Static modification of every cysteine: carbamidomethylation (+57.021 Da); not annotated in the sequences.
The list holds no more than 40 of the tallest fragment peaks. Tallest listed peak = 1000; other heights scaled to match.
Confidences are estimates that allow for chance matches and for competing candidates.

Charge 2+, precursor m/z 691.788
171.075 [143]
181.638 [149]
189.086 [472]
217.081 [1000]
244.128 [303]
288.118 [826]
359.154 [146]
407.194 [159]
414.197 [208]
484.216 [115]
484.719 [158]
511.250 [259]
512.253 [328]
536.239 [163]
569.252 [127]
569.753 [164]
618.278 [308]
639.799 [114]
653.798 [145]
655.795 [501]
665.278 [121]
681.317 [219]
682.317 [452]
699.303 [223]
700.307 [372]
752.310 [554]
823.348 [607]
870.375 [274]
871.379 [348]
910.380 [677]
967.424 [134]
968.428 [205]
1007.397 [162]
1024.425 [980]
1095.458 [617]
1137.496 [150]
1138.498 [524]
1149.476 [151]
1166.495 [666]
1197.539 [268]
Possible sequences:
  SEAANSASEEMEK (0.99)
Elemental formula: C53H87N15O26S
Theoretical neutral mass: 1381.5667 Da
From protein: Cell morphogenesis protein PAG1 (TAO3, P40468)
Location: 237-249
Organism: Saccharomyces cerevisiae
Fragment matches: 407.194 (y3); 536.239 (y4); 665.278 (y5); 752.310 (y6); 823.348 (y7); 910.380 (y8); 1024.425 (y9); 1095.458 (y10); 1166.495 (y11); 217.081 (b2); 288.118 (b3); 359.154 (b4); 1007.397 (y9-NH3); 1149.476 (y11-NH3); 189.086 (a2)

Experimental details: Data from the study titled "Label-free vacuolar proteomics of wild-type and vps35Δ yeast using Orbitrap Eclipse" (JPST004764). The sample comes from Saccharomyces cerevisiae. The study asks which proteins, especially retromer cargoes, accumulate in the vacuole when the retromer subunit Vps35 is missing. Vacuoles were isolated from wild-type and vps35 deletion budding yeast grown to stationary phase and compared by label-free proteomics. Sample details: strain: BY4741; material: isolated vacuoles; genotype: vps35 deletion; time: stationary phase. Protease: trypsin. Measured on Orbitrap Eclipse (HCD).